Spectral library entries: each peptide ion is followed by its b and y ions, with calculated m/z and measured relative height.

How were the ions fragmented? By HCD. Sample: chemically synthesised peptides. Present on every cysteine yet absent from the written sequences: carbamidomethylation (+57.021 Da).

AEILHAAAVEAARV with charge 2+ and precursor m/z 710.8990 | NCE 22
118.086/50 = y1
201.087/110 = b2
314.171/460 = b3
345.224/50 = y3
416.262/150 = y4
427.255/190 = b4
497.775/999 = y10^2
545.304/150 = y5
554.317/559 = y11^2
564.314/519 = b5
610.859/490 = y12^2
635.351/599 = b6
644.373/150 = y6
652.359/410 = b13^2
706.388/330 = b7
715.410/420 = y7
777.425/140 = b8
786.447/749 = y8
857.484/809 = y9
876.494/130 = b9
994.543/589 = y10
1005.536/110 = b10
1076.573/60 = b11
1107.627/150 = y11

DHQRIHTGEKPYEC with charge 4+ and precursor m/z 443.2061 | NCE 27
179.048/999 = y1
253.093/250 = b2
263.137/10 = b6^3
269.130/20 = b4^2
296.819/30 = b7^3
308.091/30 = y2
315.827/40 = b8^3
325.672/30 = b5^2
358.841/50 = b9^3
381.152/30 = b3
394.202/330 = b6^2
401.539/40 = b10^3
433.890/120 = b11^3
444.725/80 = b7^2
473.236/220 = b8^2
488.244/300 = b12^3
492.211/60 = y8^2
506.577/30 = y12^3
531.259/969 = b13^3
537.757/549 = b9^2
552.263/30 = y13^3
568.207/70 = y4
601.805/220 = b10^2
650.337/100 = b5
696.302/40 = y5
731.863/30 = b12^2
787.396/90 = b6
1074.508/20 = b9

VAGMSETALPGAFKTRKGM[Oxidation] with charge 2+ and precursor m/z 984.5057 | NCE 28
228.134/65 = b3
507.271/65 = y4
554.800/65 = y10^2
575.249/65 = b6
608.318/43 = y5
747.334/130 = b8
860.418/152 = b9
883.482/65 = y7
899.453/109 = y17^2
1108.593/999 = y10
1221.677/130 = y11
1292.714/87 = y12
1393.762/65 = y13
1609.837/65 = y15

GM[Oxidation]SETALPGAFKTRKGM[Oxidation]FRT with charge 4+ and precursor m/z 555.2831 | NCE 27
120.066/40 = y1
205.064/270 = b2
292.096/50 = b3
421.139/20 = b4
429.905/10 = y10^3
453.584/10 = y11^3
456.248/20 = y7^2
504.942/669 = y13^3
506.771/20 = y8^2
542.636/160 = y14^3
566.315/90 = y15^3
570.819/20 = y9^2
593.224/40 = b6
599.998/220 = y16^3
643.012/60 = y17^3
644.353/50 = y10^2
672.023/310 = y18^3
679.872/30 = y11^2
708.382/90 = y12^2
756.909/999 = y13^2
813.451/80 = y14^2
848.969/60 = y15^2
899.493/90 = y16^2

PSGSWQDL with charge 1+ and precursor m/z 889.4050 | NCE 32
132.102/130 = y1
185.092/200 = b2
242.114/380 = b3
329.146/999 = b4
375.187/250 = y3
515.225/490 = b5
561.267/150 = y4
643.283/480 = b6
758.310/609 = b7
792.352/50 = y7

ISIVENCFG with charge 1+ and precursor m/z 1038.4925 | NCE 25
201.123/100 = b2
223.108/40 = y2
314.207/320 = b3
383.138/440 = y3
413.276/370 = b4
497.181/759 = y4
542.318/320 = b5
626.224/509 = y5
656.361/719 = b6
725.292/529 = y6
816.392/999 = b7
838.376/210 = y7
925.408/50 = y8
963.460/290 = b8

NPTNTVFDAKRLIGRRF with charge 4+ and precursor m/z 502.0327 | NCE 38
166.086/180 = y1
212.103/100 = b2
313.151/30 = b3
322.187/60 = y2
372.909/719 = y9^3
381.243/20 = y6^2
411.251/340 = y10^3
460.274/999 = y11^3
478.288/40 = y3
493.297/400 = y12^3
523.341/20 = y8^2
526.979/280 = y13^3
535.310/20 = y4
558.859/180 = y9^2
564.993/270 = y14^3
598.676/180 = y15^3
616.373/160 = y10^2
631.027/20 = y16^3
689.907/300 = y11^2
739.441/140 = y12^2
789.965/90 = y13^2
846.986/20 = y14^2
897.510/20 = y15^2

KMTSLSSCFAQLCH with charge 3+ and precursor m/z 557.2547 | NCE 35
156.077/999 = y1
260.143/40 = b2
279.129/30 = y4^2
314.647/20 = y5^2
316.107/819 = y2
324.673/80 = b6^2
361.190/70 = b3
368.189/20 = b7^2
388.181/20 = y6^2
429.191/490 = y3
448.222/150 = b4
468.197/40 = y7^2
557.250/240 = y4
561.307/350 = b5
628.287/639 = y5
648.339/190 = b6
735.371/170 = b7
775.356/330 = y6
895.401/230 = b8
935.386/50 = y7
1022.418/30 = y8
1042.470/60 = b9
1113.507/20 = b10

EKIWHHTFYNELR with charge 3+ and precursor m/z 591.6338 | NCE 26
175.119/250 = y1
258.145/83 = b2
288.203/222 = y2
371.229/194 = b3
416.217/111 = b6^2
417.246/139 = y3
466.741/139 = b7^2
540.267/416 = y8^2
608.797/444 = y9^2
694.367/555 = b5
701.836/444 = y10^2
758.378/999 = y11^2
822.426/83 = y12^2
831.426/111 = b6
841.420/389 = y6
942.468/250 = y7
1079.542/166 = b8

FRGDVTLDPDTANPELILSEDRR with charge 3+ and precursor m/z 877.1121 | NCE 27
166.114/91 = y2^2
331.220/182 = y2
757.402/272 = y13^2
863.442/999 = y15^2
904.452/545 = b8

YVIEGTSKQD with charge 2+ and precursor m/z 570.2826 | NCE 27
134.045/110 = y1
262.103/120 = y2
263.139/889 = b2
376.223/120 = b3
390.198/50 = y3
439.217/230 = y8^2
477.230/60 = y4
503.764/90 = b9^2
505.266/70 = b4
578.278/40 = y5
635.299/460 = y6
764.342/470 = y7
877.426/999 = y8
976.495/70 = y9